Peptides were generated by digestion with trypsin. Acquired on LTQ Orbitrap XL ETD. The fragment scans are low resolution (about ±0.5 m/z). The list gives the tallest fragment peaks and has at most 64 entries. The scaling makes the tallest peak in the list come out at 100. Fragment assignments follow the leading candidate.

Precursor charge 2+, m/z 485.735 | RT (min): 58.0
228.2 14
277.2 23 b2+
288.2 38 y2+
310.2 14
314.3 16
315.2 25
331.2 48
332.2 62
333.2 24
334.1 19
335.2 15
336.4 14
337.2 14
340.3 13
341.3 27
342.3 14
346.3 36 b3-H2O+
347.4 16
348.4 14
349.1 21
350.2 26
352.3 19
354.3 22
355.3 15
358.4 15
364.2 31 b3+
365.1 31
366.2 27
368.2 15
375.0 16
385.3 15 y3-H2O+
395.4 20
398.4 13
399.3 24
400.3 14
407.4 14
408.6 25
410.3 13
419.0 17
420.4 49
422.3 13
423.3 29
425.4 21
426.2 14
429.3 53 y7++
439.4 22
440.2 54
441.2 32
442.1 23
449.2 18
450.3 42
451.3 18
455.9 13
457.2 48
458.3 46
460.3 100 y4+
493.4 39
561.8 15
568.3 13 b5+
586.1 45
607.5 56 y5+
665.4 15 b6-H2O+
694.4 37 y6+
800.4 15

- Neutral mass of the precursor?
  969.455 Da, i.e. (m/z − 1.00728) × 2.

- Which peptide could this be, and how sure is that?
  [Acetyl]-AYSFGDLR
Match confidence: very high, 99%
Alternatives: none in contention

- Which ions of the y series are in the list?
  y2, y4, y5, y6 and y7.

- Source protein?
  Putative glutamine aminotransferase (C3747_114g65, A0A2V2WFY1), residues 2 to 9; the same sequence is also encoded elsewhere (other genes: 1).